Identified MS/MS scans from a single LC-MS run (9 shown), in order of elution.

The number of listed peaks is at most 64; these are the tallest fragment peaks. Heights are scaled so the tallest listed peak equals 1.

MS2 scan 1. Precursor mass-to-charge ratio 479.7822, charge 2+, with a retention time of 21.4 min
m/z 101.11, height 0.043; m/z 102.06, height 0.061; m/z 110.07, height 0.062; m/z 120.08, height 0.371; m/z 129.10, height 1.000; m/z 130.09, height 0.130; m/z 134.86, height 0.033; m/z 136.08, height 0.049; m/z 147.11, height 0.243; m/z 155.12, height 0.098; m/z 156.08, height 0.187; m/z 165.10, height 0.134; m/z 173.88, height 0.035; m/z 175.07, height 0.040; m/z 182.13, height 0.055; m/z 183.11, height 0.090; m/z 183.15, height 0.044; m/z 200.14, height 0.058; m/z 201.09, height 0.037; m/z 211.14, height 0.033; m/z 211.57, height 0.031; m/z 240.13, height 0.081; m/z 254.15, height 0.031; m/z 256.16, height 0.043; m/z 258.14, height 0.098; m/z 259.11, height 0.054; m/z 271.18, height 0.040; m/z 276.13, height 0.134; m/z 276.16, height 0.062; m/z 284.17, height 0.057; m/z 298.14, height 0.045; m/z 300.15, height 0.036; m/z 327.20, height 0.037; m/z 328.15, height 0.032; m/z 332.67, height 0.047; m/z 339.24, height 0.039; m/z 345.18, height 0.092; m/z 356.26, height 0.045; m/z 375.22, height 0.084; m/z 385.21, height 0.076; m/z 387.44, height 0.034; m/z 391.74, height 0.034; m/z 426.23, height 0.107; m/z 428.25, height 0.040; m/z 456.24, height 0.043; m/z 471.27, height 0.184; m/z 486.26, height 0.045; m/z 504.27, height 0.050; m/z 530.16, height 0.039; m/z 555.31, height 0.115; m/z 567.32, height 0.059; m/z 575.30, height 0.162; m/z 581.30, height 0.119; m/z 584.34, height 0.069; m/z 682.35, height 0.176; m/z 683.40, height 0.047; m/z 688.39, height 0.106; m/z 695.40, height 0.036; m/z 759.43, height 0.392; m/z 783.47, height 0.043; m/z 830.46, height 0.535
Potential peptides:
1) KAAIAEVEK 99%
Precursor error: +0.4 ppm
Intensity explained: 59%
Bond coverage: 8 of 8
Organism: Blautia producta
Peak annotations: y1 = 147.11, y2 = 276.16, y3 = 375.22, y4 = 504.27, y5 = 575.30, y6 = 688.39, y7 = 759.43, y8 = 830.46, b2 = 200.14, b3 = 271.18, b6 = 584.34, y1-H2O = 129.10, y1-NH3 = 130.09, y2-H2O = 258.14, y4-H2O = 486.26, b2-H2O = 182.13, b2-NH3 = 183.11, b3-NH3 = 254.15, a1 = 101.11, p-NH3++ = 471.27, int(AE) = 201.09, int(AAI) = 256.16, int(AEV) = 300.15, int(AAIA) = 327.20, int(AIAE) = 385.21, imm E = 102.06

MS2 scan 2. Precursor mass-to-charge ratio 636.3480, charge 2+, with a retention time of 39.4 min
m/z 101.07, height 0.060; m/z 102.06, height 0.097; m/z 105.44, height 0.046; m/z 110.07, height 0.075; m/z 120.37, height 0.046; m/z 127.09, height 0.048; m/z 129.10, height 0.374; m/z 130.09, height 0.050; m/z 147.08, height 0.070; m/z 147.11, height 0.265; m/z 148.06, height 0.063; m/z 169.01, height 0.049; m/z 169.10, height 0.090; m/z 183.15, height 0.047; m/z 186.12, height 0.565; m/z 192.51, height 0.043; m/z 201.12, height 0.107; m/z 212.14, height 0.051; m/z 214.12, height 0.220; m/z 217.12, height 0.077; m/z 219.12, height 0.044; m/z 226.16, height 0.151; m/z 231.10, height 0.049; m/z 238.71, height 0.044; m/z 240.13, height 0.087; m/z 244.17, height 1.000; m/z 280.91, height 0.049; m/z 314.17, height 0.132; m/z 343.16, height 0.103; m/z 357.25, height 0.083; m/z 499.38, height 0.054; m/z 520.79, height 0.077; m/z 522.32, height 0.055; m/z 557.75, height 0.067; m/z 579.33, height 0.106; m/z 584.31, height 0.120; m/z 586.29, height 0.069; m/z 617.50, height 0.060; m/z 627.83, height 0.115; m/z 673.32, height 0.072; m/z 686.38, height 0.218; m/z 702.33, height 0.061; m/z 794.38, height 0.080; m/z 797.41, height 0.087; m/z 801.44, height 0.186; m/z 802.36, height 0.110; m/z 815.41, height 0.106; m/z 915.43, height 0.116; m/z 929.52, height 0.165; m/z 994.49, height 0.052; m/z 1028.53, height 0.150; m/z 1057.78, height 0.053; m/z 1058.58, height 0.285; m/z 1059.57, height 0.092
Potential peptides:
1) NVEKDSELLPK 99%
Precursor error: +3.6 ppm
Intensity explained: 65%
Bond coverage: 10 of 10
Organism: Blautia producta
Peak annotations: y1 = 147.11, y2 = 244.17, y3 = 357.25, y7 = 801.44, y8 = 929.52, y9 = 1058.58, y10++ = 579.33, b2 = 214.12, b3 = 343.16, b5 = 586.29, b6 = 673.32, b7 = 802.36, b8 = 915.43, b9 = 1028.53, y1-H2O = 129.10, y1-NH3 = 130.09, y2-H2O = 226.16, y9-H2O++ = 520.79, a2 = 186.12, p-NH3++ = 627.83, imm E = 102.06

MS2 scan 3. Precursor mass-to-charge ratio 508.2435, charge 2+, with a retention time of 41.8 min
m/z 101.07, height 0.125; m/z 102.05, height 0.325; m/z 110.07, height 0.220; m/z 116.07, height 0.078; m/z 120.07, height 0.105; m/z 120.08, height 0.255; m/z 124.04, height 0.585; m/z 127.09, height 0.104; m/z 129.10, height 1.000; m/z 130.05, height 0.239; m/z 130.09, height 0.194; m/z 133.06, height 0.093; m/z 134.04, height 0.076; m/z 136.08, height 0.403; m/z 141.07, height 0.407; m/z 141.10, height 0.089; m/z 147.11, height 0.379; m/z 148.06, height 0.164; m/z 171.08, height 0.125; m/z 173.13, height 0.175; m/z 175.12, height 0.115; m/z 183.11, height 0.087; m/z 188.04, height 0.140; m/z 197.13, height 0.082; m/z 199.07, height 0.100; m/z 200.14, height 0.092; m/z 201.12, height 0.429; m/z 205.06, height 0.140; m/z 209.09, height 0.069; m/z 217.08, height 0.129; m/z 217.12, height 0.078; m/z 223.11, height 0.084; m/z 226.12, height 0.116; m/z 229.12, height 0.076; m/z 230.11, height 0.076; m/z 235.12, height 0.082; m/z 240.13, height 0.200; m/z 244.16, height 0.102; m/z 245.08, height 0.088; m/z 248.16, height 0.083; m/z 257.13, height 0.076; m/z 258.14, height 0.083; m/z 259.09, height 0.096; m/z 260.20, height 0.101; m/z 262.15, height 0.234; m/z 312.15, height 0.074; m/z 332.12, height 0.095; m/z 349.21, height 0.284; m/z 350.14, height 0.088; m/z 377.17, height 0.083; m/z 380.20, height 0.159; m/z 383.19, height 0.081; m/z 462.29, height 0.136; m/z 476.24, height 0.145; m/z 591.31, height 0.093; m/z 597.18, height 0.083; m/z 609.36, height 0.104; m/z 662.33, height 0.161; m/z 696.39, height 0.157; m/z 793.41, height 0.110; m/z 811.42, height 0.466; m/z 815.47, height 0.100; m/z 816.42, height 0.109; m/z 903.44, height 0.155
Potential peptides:
1) GM(+15.99)DSFITTK 99%
Precursor error: +3.2 ppm
Intensity explained: 37%
Bond coverage: 7 of 8
Organism: Blautia producta
Peak annotations: y1 = 147.11, y2 = 248.16, y3 = 349.21, y4 = 462.29, y5 = 609.36, y6 = 696.39, y7 = 811.42, b2 = 205.06, y1-H2O = 129.10, y1-NH3 = 130.09, y7-H2O = 793.41, b2-CH4SO = 141.07, p-CH4SO++ = 476.24, int(DSF-H2O) = 332.12, int(DSF) = 350.14, imm F = 120.08

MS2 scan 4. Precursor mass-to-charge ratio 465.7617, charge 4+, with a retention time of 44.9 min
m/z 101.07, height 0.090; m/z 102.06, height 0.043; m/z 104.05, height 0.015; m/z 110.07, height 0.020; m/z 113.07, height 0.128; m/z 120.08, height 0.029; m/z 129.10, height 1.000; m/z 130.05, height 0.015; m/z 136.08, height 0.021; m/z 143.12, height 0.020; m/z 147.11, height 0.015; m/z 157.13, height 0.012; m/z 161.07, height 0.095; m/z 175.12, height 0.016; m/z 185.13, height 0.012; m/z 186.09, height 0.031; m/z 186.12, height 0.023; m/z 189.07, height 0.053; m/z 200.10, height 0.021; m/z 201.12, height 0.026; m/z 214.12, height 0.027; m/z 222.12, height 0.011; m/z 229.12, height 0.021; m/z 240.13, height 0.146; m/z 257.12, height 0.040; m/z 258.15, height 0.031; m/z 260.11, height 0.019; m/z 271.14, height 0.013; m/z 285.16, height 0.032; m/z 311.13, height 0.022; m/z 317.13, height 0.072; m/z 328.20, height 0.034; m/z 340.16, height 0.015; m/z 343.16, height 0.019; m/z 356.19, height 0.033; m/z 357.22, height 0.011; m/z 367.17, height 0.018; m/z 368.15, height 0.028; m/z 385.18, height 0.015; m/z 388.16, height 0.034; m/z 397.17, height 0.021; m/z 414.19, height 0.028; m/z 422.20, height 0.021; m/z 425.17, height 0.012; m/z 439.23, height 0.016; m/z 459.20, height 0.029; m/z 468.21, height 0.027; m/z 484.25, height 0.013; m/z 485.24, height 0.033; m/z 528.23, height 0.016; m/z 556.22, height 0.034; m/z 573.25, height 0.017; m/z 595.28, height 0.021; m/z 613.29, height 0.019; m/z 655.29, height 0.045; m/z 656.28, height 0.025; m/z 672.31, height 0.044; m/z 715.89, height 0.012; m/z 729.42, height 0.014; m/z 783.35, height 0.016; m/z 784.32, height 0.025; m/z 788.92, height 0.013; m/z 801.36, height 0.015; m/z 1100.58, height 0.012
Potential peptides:
1) IAVFSNKPHHAAVDVVR 90%
Precursor error: +0.6 ppm
Intensity explained: 4%
Bond coverage: 5 of 16
Organism: Blautia producta
Peak annotations: y1 = 175.12, y7 = 729.42, y10 = 1100.58, y14++ = 788.92, b2 = 185.13, a2 = 157.13, imm H = 110.07, imm F = 120.08

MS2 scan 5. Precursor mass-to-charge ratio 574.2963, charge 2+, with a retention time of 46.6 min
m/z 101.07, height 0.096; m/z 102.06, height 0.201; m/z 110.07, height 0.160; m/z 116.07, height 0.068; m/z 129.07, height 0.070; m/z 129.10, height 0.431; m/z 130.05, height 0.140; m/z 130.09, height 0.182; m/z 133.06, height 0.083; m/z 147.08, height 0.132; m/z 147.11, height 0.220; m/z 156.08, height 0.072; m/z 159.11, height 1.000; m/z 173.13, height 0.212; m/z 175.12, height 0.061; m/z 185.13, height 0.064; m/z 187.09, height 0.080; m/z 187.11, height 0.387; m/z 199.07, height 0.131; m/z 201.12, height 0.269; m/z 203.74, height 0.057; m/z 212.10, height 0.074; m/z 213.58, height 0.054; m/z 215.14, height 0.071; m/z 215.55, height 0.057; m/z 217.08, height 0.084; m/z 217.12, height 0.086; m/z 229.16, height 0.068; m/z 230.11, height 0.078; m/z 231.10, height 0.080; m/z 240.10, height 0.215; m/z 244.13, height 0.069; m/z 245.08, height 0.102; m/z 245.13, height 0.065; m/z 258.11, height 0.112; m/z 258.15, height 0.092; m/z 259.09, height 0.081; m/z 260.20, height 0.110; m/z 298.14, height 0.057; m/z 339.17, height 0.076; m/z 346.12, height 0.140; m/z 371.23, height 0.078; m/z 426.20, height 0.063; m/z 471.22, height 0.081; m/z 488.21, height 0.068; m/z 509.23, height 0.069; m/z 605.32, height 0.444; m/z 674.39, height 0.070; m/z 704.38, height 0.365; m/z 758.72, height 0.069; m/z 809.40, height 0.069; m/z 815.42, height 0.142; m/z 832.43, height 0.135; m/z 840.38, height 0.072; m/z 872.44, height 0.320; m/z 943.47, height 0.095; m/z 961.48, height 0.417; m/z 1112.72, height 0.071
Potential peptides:
1) SVEQVSEELK 99%
Precursor error: +1.1 ppm
Intensity explained: 63%
Bond coverage: 6 of 9
Organism: Blautia producta
Peak annotations: y1 = 147.11, y2 = 260.20, y5 = 605.32, y6 = 704.38, y7 = 832.43, y8 = 961.48, b2 = 187.11, y1-H2O = 129.10, y1-NH3 = 130.09, y3-H2O = 371.23, y7-NH3 = 815.42, y8-H2O = 943.47, b3-H2O = 298.14, b4-H2O = 426.20, a2 = 159.11, int(SE-H2O) = 199.07, int(SE) = 217.08, int(EQ-CO) = 230.11, int(EE-CO) = 231.10, int(EQ-H2O) = 240.10, int(EQ) = 258.11, int(EE) = 259.09, int(SEE) = 346.12, imm Q = 101.07, imm E = 102.06

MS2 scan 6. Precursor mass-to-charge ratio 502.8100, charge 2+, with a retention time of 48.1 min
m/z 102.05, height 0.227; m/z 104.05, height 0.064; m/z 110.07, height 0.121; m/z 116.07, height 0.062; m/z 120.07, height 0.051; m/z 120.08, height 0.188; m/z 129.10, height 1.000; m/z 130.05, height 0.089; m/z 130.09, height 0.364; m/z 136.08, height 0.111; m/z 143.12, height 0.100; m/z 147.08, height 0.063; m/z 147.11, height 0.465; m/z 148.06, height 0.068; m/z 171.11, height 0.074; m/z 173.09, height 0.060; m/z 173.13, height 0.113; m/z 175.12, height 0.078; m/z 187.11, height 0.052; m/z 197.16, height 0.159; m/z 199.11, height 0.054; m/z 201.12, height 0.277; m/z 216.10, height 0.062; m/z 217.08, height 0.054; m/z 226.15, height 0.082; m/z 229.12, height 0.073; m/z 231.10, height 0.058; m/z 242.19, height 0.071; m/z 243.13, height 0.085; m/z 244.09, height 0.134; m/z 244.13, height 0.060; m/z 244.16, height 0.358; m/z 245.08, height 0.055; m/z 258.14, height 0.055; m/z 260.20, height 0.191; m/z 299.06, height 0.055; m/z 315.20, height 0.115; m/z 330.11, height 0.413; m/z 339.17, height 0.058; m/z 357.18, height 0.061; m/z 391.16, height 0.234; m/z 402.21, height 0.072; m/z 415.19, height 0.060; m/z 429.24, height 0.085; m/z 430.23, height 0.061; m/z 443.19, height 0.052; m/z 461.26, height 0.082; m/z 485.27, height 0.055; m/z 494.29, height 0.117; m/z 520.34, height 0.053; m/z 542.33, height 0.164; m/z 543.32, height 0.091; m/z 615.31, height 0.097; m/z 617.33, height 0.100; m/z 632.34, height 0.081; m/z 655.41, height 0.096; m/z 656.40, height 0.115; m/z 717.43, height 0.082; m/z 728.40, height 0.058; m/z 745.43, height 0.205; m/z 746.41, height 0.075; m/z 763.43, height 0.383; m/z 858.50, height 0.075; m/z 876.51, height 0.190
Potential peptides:
1) KINEFLIK 99%
Precursor error: -1.2 ppm
Intensity explained: 51%
Bond coverage: 6 of 7
Organism: Blautia producta
Peak annotations: y1 = 147.11, y2 = 260.20, y4 = 520.34, y6 = 763.43, y7 = 876.51, b2 = 242.19, b4 = 485.27, b5 = 632.34, b6 = 745.43, b7 = 858.50, y1-H2O = 129.10, y1-NH3 = 130.09, y6-NH3 = 746.41, b5-NH3 = 615.31, b6-NH3 = 728.40, a6 = 717.43, p-NH3++ = 494.29, int(INE-H2O) = 339.17, int(INE) = 357.18, int(NEF) = 391.16, imm E = 102.05, imm F = 120.08

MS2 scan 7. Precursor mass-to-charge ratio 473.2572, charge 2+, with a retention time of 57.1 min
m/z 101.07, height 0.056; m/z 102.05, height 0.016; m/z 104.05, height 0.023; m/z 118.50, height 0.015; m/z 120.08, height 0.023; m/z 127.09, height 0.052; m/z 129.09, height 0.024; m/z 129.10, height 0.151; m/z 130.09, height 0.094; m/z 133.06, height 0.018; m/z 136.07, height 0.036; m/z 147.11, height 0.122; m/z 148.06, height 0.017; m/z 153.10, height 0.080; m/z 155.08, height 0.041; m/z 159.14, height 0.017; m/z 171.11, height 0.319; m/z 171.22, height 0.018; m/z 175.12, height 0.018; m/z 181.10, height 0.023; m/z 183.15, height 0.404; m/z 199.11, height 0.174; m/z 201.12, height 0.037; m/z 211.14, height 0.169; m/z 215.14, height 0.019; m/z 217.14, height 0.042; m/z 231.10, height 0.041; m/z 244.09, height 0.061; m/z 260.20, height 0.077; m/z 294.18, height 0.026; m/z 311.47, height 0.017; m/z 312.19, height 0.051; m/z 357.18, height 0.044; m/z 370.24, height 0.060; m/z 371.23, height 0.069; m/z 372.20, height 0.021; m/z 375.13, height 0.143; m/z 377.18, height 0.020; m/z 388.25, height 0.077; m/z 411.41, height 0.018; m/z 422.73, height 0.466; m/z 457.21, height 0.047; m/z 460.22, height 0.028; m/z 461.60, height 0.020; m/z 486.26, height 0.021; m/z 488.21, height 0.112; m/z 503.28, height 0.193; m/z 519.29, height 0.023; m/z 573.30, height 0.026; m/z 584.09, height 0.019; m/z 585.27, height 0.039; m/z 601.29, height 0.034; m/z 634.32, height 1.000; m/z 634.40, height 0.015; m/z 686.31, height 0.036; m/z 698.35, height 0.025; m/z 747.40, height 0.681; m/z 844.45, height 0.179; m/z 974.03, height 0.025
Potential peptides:
1) TPIMDQLK 99%
Precursor error: -0.3 ppm
Intensity explained: 86%
Bond coverage: 7 of 7
Organism: Blautia producta
Peak annotations: y1 = 147.11, y2 = 260.20, y3 = 388.25, y4 = 503.28, y5 = 634.32, y6 = 747.40, y7 = 844.45, y7++ = 422.73, b2 = 199.11, b3 = 312.19, b6 = 686.31, y1-H2O = 129.10, y1-NH3 = 130.09, y3-H2O = 370.24, y3-NH3 = 371.23, b2-H2O = 181.10, b3-H2O = 294.18, a2 = 171.11, int(PI-CO) = 183.15, int(PI) = 211.14, int(DQ) = 244.09, int(DQL) = 357.18, int(MDQ) = 375.13, int(PIMD) = 457.21, int(IMDQ) = 488.21, int(PIMDQ) = 585.27, int(PIMDQL) = 698.35, imm Q = 101.07, imm M = 104.05

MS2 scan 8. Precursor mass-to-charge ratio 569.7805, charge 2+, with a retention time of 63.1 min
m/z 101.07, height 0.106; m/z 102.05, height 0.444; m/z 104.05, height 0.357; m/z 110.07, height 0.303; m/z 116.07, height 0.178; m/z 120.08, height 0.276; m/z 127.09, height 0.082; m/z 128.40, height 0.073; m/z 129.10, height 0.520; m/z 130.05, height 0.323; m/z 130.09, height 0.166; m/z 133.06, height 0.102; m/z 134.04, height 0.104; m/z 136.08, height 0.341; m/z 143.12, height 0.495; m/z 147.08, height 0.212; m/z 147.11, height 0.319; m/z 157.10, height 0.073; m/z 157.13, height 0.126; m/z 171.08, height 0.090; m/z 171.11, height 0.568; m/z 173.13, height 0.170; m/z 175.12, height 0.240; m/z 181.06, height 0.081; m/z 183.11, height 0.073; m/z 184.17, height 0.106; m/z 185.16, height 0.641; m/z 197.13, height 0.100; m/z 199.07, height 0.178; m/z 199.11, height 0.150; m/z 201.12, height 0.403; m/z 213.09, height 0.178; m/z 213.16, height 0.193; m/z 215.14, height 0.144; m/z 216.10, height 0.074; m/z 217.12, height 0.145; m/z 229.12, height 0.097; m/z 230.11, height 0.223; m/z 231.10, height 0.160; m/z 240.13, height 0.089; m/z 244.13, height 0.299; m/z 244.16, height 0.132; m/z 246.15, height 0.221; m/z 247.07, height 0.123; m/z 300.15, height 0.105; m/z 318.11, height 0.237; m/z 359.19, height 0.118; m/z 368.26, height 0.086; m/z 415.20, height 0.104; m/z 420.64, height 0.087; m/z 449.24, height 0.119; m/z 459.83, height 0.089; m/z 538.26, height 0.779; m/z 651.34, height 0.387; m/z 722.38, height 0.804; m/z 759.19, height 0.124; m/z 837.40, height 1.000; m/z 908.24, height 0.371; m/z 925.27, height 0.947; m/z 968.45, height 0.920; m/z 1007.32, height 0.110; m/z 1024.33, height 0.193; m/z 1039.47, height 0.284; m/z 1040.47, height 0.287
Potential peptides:
1) VAMDAIYEAR 99%
Precursor error: -2.1 ppm
Intensity explained: 41%
Bond coverage: 7 of 9
Organism: Blautia producta
Peak annotations: y1 = 175.12, y2 = 246.15, y4 = 538.26, y5 = 651.34, y6 = 722.38, y7 = 837.40, y8 = 968.45, b2 = 171.11, a2 = 143.12, int(DAI) = 300.15, int(AMD) = 318.11, imm E = 102.05, imm M = 104.05, imm Y = 136.08

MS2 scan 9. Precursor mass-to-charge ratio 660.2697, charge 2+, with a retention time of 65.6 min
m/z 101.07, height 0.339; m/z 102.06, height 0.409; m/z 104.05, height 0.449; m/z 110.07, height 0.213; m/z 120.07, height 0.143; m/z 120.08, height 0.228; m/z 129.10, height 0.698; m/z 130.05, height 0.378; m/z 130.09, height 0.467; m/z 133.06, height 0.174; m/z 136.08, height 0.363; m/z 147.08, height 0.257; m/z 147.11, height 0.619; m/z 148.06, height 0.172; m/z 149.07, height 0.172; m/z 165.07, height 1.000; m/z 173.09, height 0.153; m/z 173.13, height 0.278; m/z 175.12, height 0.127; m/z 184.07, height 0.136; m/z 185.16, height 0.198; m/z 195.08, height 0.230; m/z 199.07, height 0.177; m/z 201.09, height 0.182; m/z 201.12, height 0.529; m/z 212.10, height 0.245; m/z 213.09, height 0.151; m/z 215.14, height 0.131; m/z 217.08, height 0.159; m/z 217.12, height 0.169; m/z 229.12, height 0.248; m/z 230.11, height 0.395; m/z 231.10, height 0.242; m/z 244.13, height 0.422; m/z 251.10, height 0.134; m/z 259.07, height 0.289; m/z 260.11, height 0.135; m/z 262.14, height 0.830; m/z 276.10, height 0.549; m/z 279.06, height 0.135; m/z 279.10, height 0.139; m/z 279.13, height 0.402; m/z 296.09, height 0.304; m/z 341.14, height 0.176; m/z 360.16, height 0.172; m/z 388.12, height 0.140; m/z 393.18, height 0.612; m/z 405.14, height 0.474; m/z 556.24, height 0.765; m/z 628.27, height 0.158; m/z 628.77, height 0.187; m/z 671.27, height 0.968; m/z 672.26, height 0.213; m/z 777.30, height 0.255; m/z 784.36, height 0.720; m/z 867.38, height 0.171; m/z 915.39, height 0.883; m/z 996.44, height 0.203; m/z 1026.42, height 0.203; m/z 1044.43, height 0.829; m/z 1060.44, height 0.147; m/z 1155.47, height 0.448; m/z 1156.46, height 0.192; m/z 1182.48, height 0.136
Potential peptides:
1) M(+15.99)QEMLDYMDK 99%
Precursor error: +0.4 ppm
Intensity explained: 63%
Bond coverage: 8 of 9
Organism: Blautia producta
Peak annotations: y1 = 147.11, y2 = 262.14, y3 = 393.18, y4 = 556.24, y5 = 671.27, y6 = 784.36, y7 = 915.39, y8 = 1044.43, b2 = 276.10, b3 = 405.14, y1-H2O = 129.10, y1-NH3 = 130.09, y2-H2O = 244.13, y8-H2O = 1026.42, y9-NH3 = 1155.47, b2-CH4SO = 212.10, b2-NH3 = 259.07, b3-CH4SO = 341.14, b3-NH3 = 388.12, p-CH4SO++ = 628.27, int(LD-CO) = 201.12, int(LD) = 229.12, int(DY-CO) = 251.10, int(DY) = 279.10, int(MLD) = 360.16, imm Q = 101.07, imm E = 102.06, imm M = 104.05, imm Y = 136.08, p-CH4SO++ iso1 = 628.77

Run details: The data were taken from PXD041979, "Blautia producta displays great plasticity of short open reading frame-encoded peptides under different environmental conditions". The sample comes from Blautia producta ATCC 27340 = DSM 2950. These conditions combined YCFA or BHI medium, different pH values and supplements (yeast extract, short-chain fatty acids or LPS). Full proteomes and low-molecular-weight fractions (after acidic or basic depletion of large proteins) were analysed by bottom-up proteomics, and two conditions were also analysed by top-down proteomics. Sample details: strain: DSM 2950; genome: CP039126; material: cells; time: exponential phase; medium: YCFA; extract: low-molecular-weight fraction, basic depletion (ACN/TEAB). The proteins underwent trypsin digestion. Fragmentation method: HCD.